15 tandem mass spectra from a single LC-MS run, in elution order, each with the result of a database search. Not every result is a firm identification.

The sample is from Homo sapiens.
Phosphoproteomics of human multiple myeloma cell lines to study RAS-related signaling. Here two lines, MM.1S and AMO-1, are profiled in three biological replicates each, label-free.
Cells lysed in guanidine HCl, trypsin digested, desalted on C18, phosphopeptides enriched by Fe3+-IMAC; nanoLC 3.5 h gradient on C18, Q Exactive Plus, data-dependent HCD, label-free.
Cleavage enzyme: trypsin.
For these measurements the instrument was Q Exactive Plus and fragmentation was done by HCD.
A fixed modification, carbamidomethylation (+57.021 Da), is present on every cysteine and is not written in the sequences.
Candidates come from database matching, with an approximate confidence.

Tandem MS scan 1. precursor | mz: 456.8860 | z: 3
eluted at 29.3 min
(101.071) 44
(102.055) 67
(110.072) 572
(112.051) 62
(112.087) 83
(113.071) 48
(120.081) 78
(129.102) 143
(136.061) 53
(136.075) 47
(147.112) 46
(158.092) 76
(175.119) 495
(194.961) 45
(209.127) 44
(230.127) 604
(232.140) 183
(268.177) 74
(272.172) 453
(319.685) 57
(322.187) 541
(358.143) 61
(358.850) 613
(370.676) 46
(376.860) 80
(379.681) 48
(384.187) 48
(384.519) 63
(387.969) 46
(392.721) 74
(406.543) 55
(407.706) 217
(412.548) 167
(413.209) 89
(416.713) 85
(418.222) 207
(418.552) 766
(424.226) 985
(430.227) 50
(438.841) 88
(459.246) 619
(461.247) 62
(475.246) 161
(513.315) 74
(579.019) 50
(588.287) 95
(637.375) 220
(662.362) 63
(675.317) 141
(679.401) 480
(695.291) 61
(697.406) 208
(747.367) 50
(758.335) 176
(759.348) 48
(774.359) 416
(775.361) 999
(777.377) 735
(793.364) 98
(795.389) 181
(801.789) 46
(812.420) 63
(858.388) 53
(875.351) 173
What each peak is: 102.06 (Imm-E); 110.07 (Imm-H); 112.09 (Imm-R-NH3); 120.08 (Imm-F); 158.09 (y1-NH3); 175.12 (y1); 230.13 (y3²⁺); 268.18 (b2-NH3); 322.19 (y2); 379.68 (y6-H3PO4²⁺); 424.23 (prec-H3PO4³⁺); 459.25 (y3); 475.25 (b8-H3PO4²⁺); 513.32 (b4); 588.29 (y4); 675.32 (y5); 812.42 (b7-H3PO4)
Sequence: KRVET[Phospho]SEHFR (high, 98%)
PTMs: phosphorylation on T5 | Monoisotopic mass: 1367.6347 Da | Error: +1.1 ppm | Matched intensity: 37% | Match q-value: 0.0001 | Order taken from the database: K1-E4

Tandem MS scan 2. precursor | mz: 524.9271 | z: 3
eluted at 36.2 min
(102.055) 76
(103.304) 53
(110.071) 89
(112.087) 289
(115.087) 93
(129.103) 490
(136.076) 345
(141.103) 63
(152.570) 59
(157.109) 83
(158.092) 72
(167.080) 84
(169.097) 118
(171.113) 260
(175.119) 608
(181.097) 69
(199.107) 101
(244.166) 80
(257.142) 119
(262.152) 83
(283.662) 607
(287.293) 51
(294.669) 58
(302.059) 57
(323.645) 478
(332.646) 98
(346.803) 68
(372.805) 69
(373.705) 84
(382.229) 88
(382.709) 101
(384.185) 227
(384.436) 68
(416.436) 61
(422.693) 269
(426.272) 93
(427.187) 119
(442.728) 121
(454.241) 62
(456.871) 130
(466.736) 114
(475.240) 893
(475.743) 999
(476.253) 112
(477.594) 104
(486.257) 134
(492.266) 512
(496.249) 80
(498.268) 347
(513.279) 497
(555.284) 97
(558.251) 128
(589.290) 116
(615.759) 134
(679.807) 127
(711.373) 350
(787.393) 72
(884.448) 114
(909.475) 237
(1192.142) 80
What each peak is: 112.09 (Imm-R-NH3); 157.11 (b2²⁺); 158.09 (y1-NH3); 175.12 (y1); 257.14 (y5²⁺); 262.15 (y2); 283.66 (b5-H3PO4²⁺); 323.65 (b5-H2O²⁺); 332.65 (b5²⁺); 382.23 (b3-H3PO4); 382.71 (b7-H3PO4²⁺); 422.69 (b7-H2O²⁺); 492.27 (prec-H3PO4³⁺); 496.25 (y5-NH3); 513.28 (y5); 711.37 (y7); 909.48 (y9)
Sequence: RRS[Phospho]PSPTPTPGPSR (low, 55%) / RRSPS[Phospho]PTPTPGPSR (low, 45%)
The site of the modification is ambiguous.

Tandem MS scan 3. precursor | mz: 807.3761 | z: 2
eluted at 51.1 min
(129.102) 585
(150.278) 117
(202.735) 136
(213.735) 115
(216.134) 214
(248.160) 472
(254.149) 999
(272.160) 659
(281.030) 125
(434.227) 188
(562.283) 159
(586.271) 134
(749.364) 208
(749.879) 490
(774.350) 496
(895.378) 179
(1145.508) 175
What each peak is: 129.10 (y1-H2O); 216.13 (int(SK)); 248.16 (y2); 254.15 (b3-H2O); 272.16 (b3); 434.23 (y4); 562.28 (y5)
Sequence: ASLVSKSS[Phospho]PDQGETK (low, 45%) / ASLVSKS[Phospho]SPDQGETK (very low, 20%) / ASLVS[Phospho]KSSPDQGETK (very low, 20%)
The site of the modification is ambiguous.

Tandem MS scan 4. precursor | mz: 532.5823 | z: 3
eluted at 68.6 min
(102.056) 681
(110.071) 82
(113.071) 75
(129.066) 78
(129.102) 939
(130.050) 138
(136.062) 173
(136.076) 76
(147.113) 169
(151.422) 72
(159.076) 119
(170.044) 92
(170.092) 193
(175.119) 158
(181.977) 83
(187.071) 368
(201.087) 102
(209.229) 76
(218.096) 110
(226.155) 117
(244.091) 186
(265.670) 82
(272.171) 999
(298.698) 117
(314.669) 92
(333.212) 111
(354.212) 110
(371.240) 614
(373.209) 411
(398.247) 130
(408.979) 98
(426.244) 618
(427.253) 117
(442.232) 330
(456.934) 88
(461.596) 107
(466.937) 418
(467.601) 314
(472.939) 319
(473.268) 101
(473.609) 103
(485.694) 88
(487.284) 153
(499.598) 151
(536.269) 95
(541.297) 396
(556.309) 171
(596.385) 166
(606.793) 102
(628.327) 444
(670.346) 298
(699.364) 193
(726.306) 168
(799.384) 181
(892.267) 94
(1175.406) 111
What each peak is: 102.06 (Imm-E); 129.10 (y1-H2O); 147.11 (y1); 244.09 (int(GEG)); 314.67 (y6-H3PO4²⁺); 373.21 (y3); 442.23 (y4-H3PO4); 541.30 (y5-H3PO4); 556.31 (b6); 628.33 (y6-H3PO4); 670.35 (b8); 699.36 (y7-H3PO4); 726.31 (y6); 799.38 (b9)
Sequence: KLGAGEGGEASVS[Phospho]PEK (high, 99%)
PTMs: phosphorylation on S13 | Monoisotopic mass: 1594.7240 Da | Error: +0.7 ppm | Matched intensity: 38% | Order taken from the database: K1-E6, S11-S13, P14-E15

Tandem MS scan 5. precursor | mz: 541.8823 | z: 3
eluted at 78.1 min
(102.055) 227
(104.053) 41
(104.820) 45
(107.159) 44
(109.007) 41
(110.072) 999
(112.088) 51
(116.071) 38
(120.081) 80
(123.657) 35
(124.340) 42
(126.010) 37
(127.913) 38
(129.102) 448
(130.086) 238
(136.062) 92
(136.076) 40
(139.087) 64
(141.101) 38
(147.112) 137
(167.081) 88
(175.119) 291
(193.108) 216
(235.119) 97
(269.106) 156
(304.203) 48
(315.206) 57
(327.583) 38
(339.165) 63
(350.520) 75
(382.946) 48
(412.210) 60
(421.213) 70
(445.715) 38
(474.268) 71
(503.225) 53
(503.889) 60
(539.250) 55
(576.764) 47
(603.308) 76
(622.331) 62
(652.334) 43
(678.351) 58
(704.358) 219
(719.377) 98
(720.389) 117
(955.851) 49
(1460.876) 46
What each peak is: 102.06 (Imm-E); 104.05 (Imm-M); 110.07 (Imm-H); 112.09 (Imm-R-NH3); 175.12 (y1); 269.11 (b2); 412.21 (y7-H2O²⁺); 421.21 (y7²⁺); 474.27 (y4); 603.31 (y5); 704.36 (y6)
Sequence: HMS[Phospho]SMEHTEEGLR (low, 55%) / HMSS[Phospho]MEHTEEGLR (low, 45%)
The site of the modification is ambiguous.

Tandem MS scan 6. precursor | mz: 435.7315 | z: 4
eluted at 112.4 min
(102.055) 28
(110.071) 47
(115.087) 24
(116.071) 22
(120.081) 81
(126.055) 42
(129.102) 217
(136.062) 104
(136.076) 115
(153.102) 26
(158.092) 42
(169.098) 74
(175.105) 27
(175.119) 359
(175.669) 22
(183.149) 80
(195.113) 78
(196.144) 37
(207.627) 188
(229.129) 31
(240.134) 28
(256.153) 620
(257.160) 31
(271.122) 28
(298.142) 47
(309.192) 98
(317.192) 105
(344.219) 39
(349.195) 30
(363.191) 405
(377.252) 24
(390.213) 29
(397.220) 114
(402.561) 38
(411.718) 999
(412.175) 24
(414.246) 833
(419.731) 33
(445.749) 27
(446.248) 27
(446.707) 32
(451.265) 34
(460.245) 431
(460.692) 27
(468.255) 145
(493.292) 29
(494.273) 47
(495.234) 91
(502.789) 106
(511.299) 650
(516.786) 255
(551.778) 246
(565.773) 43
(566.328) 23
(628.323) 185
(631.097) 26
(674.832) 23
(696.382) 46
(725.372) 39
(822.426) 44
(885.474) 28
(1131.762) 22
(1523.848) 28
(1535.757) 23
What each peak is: 102.06 (Imm-E); 158.09 (y1-NH3); 169.10 (int(PA)); 175.12 (y1); 195.11 (int(PP)); 207.63 (y4²⁺); 229.13 (y2-NH3); 240.13 (int(PAA)); 256.15 (y5²⁺); 271.12 (b2-NH3); 317.19 (y3); 363.19 (b6-H3PO4²⁺); 397.22 (y4-NH3); 411.72 (b7-H3PO4²⁺); 414.25 (y4); 460.25 (b8-H3PO4²⁺); 494.27 (y5-NH3); 511.30 (y5); 516.79 (b9-H3PO4²⁺); 565.77 (b9²⁺); 628.32 (b5-H3PO4); 725.37 (b6-H3PO4); 822.43 (b7-H3PO4)
Sequence: MRKET[Phospho]PPPLVPPAAR (high, 99%)
PTMs: phosphorylation on T5 | Monoisotopic mass: 1738.8954 Da | Error: +0.9 ppm | Matched intensity: 72% | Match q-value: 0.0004 | Order taken from the database: M1-L9

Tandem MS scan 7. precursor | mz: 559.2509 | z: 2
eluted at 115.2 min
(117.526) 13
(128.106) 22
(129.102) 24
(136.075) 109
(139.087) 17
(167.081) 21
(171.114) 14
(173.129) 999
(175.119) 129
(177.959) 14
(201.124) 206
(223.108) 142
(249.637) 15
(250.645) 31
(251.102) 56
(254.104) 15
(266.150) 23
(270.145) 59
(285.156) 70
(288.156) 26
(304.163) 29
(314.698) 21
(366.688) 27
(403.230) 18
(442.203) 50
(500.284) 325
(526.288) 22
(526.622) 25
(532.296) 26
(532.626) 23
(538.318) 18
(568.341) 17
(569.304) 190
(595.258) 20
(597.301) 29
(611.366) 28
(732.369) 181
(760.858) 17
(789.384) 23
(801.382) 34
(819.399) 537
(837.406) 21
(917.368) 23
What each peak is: 136.08 (Imm-Y); 173.13 (a2); 175.12 (y1); 201.12 (b2); 223.11 (int(SY-CO)); 250.65 (y4²⁺); 251.10 (int(SY)); 270.15 (b3-H2O); 285.16 (y5-H3PO4²⁺); 288.16 (b3); 304.16 (y2); 366.69 (y6-H3PO4²⁺); 403.23 (y3); 500.28 (y4); 569.30 (y5-H3PO4); 732.37 (y6-H3PO4); 819.40 (y7-H3PO4)
Sequence: SLSYS[Phospho]PVER (high, 99%)
PTMs: phosphorylation on S5 | Monoisotopic mass: 1116.4853 Da | Error: +1.8 ppm | Matched intensity: 85% | Order taken from the database: S1-L2, Y4-S5

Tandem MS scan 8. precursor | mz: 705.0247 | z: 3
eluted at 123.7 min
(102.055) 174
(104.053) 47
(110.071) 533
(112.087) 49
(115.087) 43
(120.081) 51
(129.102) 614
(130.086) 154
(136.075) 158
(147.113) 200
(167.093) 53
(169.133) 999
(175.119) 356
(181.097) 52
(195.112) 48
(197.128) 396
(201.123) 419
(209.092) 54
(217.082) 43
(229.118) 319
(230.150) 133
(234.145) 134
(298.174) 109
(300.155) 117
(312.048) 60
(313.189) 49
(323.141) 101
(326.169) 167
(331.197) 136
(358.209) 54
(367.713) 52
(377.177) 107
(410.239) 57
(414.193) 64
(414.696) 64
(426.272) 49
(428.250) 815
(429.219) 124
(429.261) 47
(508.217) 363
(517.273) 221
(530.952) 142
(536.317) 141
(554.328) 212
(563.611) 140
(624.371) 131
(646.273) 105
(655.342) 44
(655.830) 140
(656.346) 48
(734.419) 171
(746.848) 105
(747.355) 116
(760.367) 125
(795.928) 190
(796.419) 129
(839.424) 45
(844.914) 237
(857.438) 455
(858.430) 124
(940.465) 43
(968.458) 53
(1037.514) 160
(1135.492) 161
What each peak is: 102.06 (Imm-E); 129.10 (y1-H2O); 130.09 (y1-NH3); 147.11 (y1); 201.12 (a2); 229.12 (b2); 234.15 (y2); 298.17 (a3); 326.17 (b3); 358.21 (y4-H2O); 426.27 (int(PVTK)); 429.22 (y9²⁺); 554.33 (int(PVTKQ)); 746.85 (y14²⁺); 747.36 (y14²⁺ 13C); 760.37 (b14-H2O²⁺); 795.93 (y16-H3PO4²⁺); 839.42 (y9-H2O); 844.91 (y16²⁺); 857.44 (y9); 940.47 (b18²⁺); 1037.51 (y11-H3PO4); 1135.49 (y11)
Sequence: VEPVPVTKQPT[Phospho]PPSEAAASK (fairly high, 85%) / VEPVPVT[Phospho]KQPTPPSEAAASK (very low, 5%)
The site of the modification is ambiguous.
PTMs: phosphorylation on T11 | Monoisotopic mass: 2112.0504 Da | Error: +0.9 ppm | Matched intensity: 40% | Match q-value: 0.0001 | Order taken from the database: V1-E2, P5-V6, T7-Q9, P10-T11, P12-A18

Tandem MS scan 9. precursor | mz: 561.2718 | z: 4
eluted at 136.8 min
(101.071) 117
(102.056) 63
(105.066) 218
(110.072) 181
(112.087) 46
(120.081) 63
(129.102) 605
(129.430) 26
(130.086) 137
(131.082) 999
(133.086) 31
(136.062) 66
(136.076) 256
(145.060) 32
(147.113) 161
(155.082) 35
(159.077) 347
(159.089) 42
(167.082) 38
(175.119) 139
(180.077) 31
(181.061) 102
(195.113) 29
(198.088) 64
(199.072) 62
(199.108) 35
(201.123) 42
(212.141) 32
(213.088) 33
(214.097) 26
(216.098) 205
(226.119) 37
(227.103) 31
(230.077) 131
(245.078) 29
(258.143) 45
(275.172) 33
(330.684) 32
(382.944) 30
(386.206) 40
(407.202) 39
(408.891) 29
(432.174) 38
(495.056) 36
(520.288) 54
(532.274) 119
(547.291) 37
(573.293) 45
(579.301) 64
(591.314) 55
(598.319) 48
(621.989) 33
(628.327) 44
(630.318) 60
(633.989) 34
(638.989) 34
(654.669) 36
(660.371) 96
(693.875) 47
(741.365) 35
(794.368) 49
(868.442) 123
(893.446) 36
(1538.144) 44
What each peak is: 101.07 (Imm-Q); 102.06 (Imm-E); 129.10 (y1-H2O); 130.09 (y1-NH3); 131.08 (a2); 147.11 (y1); 159.08 (b2); 258.14 (y2-NH3); 275.17 (y2); 330.68 (y5²⁺); 386.21 (y3-NH3); 532.27 (y4); 573.29 (y9²⁺); 660.37 (y5); 693.88 (y11²⁺)
Sequence: SASQS[Phospho]SLDKLDQELKEQQK (very low, 35%) / SASQSS[Phospho]LDKLDQELKEQQK (very low, 30%) / SAS[Phospho]QSSLDKLDQELKEQQK (very low, 20%)
The site of the modification is ambiguous.

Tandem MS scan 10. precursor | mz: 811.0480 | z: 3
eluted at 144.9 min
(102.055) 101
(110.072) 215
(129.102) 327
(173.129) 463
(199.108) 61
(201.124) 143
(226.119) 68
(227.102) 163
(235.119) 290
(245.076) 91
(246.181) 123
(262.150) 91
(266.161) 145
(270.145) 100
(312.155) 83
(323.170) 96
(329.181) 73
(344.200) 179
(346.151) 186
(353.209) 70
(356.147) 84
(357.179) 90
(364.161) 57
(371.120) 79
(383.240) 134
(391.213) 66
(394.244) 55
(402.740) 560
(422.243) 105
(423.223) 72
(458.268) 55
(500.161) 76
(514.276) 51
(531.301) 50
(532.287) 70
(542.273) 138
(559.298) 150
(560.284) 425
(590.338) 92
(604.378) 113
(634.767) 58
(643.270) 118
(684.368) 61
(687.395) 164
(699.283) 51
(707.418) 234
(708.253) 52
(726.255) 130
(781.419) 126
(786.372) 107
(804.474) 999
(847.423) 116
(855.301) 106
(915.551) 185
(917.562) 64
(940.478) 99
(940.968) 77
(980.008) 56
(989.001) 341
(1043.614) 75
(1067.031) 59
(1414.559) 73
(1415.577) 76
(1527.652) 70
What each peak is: 102.06 (Imm-E); 129.10 (y1-H2O); 173.13 (a2); 201.12 (b2); 270.15 (b3-H2O); 357.18 (b4-H3PO4); 458.27 (y8²⁺); 604.38 (y5); 847.42 (y15²⁺); 940.48 (y17²⁺); 980.01 (y18-H2O²⁺); 989.00 (y18²⁺); 1043.61 (y9); 1067.03 (y20-H3PO4²⁺)
Sequence: SISS[Phospho]PSVSSETMDKPVDLSTRK (low, 55%) / SIS[Phospho]SPSVSSETMDKPVDLSTRK (very low, 30%)
The site of the modification is ambiguous.

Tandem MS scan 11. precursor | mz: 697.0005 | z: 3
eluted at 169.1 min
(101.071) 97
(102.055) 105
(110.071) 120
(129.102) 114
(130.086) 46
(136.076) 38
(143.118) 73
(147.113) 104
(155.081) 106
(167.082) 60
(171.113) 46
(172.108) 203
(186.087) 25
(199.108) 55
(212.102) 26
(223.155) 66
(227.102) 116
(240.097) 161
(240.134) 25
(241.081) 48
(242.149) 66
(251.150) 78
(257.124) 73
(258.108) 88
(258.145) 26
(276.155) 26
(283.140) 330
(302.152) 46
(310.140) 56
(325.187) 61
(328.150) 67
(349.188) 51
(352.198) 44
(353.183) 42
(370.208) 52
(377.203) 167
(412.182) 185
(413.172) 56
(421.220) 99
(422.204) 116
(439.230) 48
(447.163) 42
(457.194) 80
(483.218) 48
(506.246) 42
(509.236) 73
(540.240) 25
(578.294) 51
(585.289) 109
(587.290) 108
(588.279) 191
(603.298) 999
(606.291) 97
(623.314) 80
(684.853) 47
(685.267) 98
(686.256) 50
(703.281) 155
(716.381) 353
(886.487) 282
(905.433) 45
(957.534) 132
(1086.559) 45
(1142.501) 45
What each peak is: 101.07 (a1); 102.06 (Imm-E); 129.10 (y1-H2O); 130.09 (y1-NH3); 143.12 (int(GI-CO)); 147.11 (y1); 155.08 (int(PG)); 171.11 (int(GI)); 186.09 (int(GQ)); 199.11 (int(PE-CO)); 227.10 (int(PE)); 240.10 (b2-NH3); 242.15 (int(QL)); 257.12 (b2); 258.11 (int(QE)); 258.15 (y2-H2O); 276.16 (y2); 283.14 (int(PGQ)); 302.15 (y5²⁺); 310.14 (int(PET-H2O)); 328.15 (int(PET)); 352.20 (b3-H2O); 353.18 (b3-NH3); 370.21 (b3); 377.20 (y3); 412.18 (int(PGQE)); 439.23 (b4-H3PO4); 457.19 (int(PETE)); 483.22 (int(PGQEA)); 506.25 (y4); 540.24 (int(PGQEAG)); 585.29 (y5-H2O); 603.30 (y5); 623.31 (b6-H3PO4); 684.85 (y13²⁺); 703.28 (b6-H2O); 716.38 (y6); 886.49 (y8); 1086.56 (y10)
Sequence: QQLS[Phospho]PSPGQEAGILPETEK (medium, 70%) / QQLSPS[Phospho]PGQEAGILPETEK (very low, 25%)
The site of the modification is ambiguous.

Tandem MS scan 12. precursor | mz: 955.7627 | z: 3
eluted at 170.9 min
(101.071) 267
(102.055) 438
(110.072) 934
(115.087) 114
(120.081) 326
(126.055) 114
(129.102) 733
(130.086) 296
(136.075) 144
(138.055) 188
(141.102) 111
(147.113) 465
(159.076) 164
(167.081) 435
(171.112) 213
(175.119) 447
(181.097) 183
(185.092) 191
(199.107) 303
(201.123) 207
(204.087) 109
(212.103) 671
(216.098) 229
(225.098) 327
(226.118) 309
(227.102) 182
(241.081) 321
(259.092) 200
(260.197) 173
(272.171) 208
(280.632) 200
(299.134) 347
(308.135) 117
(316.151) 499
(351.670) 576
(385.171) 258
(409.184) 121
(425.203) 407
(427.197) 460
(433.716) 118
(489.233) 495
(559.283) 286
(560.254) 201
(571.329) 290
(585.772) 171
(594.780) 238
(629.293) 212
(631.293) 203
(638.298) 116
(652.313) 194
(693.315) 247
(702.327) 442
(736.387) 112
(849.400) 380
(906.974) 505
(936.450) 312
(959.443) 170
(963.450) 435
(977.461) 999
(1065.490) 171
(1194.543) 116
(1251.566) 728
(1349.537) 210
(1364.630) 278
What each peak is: 101.07 (Imm-Q); 102.06 (Imm-E); 110.07 (Imm-H); 120.08 (Imm-F); 129.10 (y1-H2O); 130.09 (y1-NH3); 147.11 (y1); 171.11 (int(IG)); 181.10 (int(TP-H2O)); 199.11 (int(TP)); 212.10 (b4²⁺); 216.10 (int(SQ)); 225.10 (b2); 226.12 (int(QP)); 241.08 (int(EE-H2O)); 259.09 (int(EE)); 260.20 (y2); 280.63 (b5²⁺); 299.13 (int(PNS)); 308.14 (b3-H2O); 316.15 (b6²⁺); 351.67 (b7²⁺); 425.20 (b8²⁺); 427.20 (int(QPNS)); 489.23 (b9²⁺); 560.25 (b5); 585.77 (b11-H2O²⁺); 594.78 (b11²⁺); 629.29 (b12-H2O²⁺); 631.29 (b6); 638.30 (b12²⁺); 693.32 (b13-H2O²⁺); 702.33 (b7); 849.40 (b8); 936.45 (y8-H3PO4); 959.44 (b9-H2O); 977.46 (b9); 1194.54 (y10-H3PO4); 1251.57 (y11-H3PO4); 1349.54 (y11)
Sequence: HSTPHAAFQPNSQIGEEMS[Phospho]QNSFIK (low, 60%) / HSTPHAAFQPNSQIGEEMSQNS[Phospho]FIK (low, 40%)
The site of the modification is ambiguous.

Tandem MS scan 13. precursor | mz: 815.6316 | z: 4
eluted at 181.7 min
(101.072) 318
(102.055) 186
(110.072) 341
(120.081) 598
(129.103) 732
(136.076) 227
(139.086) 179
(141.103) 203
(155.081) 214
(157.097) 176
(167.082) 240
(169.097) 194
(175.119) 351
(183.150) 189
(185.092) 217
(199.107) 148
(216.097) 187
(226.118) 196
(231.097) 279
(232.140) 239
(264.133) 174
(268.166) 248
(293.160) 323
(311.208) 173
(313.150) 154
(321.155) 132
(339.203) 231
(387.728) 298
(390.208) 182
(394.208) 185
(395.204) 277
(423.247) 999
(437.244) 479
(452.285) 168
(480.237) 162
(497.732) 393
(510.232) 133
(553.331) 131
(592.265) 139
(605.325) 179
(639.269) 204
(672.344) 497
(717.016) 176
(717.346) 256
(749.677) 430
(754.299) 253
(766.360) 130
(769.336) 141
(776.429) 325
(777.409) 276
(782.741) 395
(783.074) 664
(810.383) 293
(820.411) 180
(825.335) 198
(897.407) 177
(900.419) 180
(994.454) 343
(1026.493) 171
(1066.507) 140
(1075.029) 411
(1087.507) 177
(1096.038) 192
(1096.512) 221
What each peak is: 101.07 (Imm-Q); 110.07 (Imm-H); 136.08 (Imm-Y); 141.10 (a2); 169.10 (b2); 175.12 (y1); 226.12 (b3); 232.14 (y2); 268.17 (int(PGL)); 311.21 (a4); 339.20 (b4); 394.21 (int(PPAQ)); 452.29 (b5); 553.33 (b6); 672.34 (y6); 776.43 (b9-H3PO4); 1087.51 (y19-H2O²⁺); 1096.04 (y20-H3PO4²⁺); 1096.51 (y19²⁺)
Sequence: APGLITPGS[Phospho]PPPAQQNQYVHISSS[Phospho]PQNTGR (very low, 25%) / APGLITPGS[Phospho]PPPAQQNQYVHIS[Phospho]SSPQNTGR (very low, 20%) / APGLITPGS[Phospho]PPPAQQNQYVHISS[Phospho]SPQNTGR (very low, 15%) / MGQAPSQSLLPPAQDQPRS[Phospho]PVPSAFSDQSR (very low, 10%)

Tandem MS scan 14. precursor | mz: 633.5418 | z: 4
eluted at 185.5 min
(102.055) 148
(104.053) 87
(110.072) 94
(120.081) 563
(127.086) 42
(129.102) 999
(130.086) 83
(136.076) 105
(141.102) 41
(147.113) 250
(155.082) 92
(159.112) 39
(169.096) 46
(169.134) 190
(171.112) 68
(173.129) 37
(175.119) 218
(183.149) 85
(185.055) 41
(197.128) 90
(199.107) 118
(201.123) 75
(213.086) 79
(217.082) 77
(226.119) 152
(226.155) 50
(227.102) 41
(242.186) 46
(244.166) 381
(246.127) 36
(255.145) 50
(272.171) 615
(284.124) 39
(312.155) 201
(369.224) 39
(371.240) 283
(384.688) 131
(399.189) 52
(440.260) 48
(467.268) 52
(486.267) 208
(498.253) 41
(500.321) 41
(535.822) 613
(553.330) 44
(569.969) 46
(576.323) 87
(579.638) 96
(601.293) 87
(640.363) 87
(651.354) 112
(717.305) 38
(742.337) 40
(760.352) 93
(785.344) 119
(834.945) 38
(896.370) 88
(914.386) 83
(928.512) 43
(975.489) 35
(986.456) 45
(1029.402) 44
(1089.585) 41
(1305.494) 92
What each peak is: 102.06 (Imm-E); 120.08 (Imm-F); 175.12 (y1); 242.19 (b2); 255.15 (y2-NH3); 272.17 (y2); 312.16 (int(PVD)); 371.24 (y3); 399.19 (int(PVDS)); 486.27 (y4); 498.25 (int(PVDSV)); 553.33 (b5); 601.29 (y5); 640.36 (b6); 717.31 (y12-H3PO4²⁺); 785.34 (y7-H3PO4); 914.39 (y8-H3PO4); 1029.40 (y9-H3PO4)
Sequence: KLPVDSVFNKFEDEDS[Phospho]DDVPR (high, 99%)
PTMs: phosphorylation on S16 | Monoisotopic mass: 2530.1265 Da | Error: +4.6 ppm | Matched intensity: 36% | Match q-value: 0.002 | Order taken from the database: K1-L2, P3-D5, V7-S16

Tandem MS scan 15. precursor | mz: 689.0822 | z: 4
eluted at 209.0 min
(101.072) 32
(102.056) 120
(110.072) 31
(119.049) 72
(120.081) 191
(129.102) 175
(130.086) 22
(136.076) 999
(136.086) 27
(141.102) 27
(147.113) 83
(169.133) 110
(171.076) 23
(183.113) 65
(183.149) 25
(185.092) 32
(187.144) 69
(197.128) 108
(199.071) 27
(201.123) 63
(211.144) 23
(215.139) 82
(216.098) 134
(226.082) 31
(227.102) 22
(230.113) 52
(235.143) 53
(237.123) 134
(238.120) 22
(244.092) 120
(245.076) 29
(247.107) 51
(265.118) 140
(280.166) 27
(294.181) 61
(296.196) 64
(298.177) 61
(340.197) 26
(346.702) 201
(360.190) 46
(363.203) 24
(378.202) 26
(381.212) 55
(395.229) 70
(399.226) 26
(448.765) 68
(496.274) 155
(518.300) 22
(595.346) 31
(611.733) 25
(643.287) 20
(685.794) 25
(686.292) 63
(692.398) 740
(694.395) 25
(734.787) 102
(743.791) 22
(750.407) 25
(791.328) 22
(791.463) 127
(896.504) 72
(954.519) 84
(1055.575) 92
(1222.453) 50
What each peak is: 102.06 (Imm-E); 120.08 (Imm-F); 129.10 (y1-H2O); 130.09 (y1-NH3); 136.08 (Imm-Y); 147.11 (y1); 169.13 (int(VP-CO)); 183.11 (int(VT-H2O)); 187.14 (int(TL-CO)); 197.13 (int(VP)); 201.12 (int(VT)); 215.14 (int(TL)); 216.10 (a2); 226.08 (b2-H2O); 237.12 (int(YT-CO)); 244.09 (b2); 245.08 (int(ED)); 247.11 (int(YT-H2O)); 265.12 (int(YT)); 294.18 (y2); 296.20 (int(VPV)); 298.18 (y5²⁺); 340.20 (int(PNK)); 346.70 (y6²⁺); 360.19 (int(YVP)); 378.20 (y3-NH3); 395.23 (y3); 399.23 (int(PVTT)); 496.27 (y4); 595.35 (y5); 611.73 (b10²⁺); 692.40 (y6); 734.79 (b12-H2O²⁺); 743.79 (b12²⁺); 791.33 (b13-H2O²⁺); 791.46 (y7); 954.52 (y8); 1055.58 (y9); 1222.45 (b10)
Sequence: NEDEDS[Phospho]PNKLYTLVTYVPVTTFK (fairly high, 95%)
PTMs: phosphorylation on S6 | Monoisotopic mass: 2752.2885 Da | Error: +4.1 ppm | Matched intensity: 84% | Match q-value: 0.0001 | Order taken from the database: N1-E2, D3-L10, Y11-T12, L13-V14